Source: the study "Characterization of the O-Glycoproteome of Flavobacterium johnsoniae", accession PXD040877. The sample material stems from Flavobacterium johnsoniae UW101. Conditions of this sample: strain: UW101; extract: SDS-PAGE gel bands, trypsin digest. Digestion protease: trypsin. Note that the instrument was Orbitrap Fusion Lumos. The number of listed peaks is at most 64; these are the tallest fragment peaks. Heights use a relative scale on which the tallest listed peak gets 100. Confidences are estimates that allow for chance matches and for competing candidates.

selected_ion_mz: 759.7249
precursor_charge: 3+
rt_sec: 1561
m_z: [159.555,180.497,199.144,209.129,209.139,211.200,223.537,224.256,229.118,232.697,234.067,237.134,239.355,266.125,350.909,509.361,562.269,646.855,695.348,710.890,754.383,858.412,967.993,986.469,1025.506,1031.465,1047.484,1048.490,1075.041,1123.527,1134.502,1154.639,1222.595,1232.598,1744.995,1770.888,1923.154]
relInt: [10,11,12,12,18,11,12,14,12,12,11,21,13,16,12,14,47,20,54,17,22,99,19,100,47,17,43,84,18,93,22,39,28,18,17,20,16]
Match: KVDEKENVLVHQYGFQTSR
Probability correct: 90%
Modifications: none
Chemical formula: C100H157N29O32
Theoretical neutral mass: 2276.1549 Da
Precursor error: -0.9 ppm
Share of listed intensity explained: 57%
Bonds covered: 8 of 18
Neutral mass: 2276.153 Da
Order taken from the database: E4-L9, G14-R19
Assigned peaks:
986.469  y8+
858.412  y7+
1123.527  y9+
695.348  y6+
562.269  y9++
1025.506  y17++
1154.639  b10+
1222.595  y10+
237.134  internal VH
967.993  y16++
209.139  internal VH-CO
1075.041  y18++
266.125  internal HQ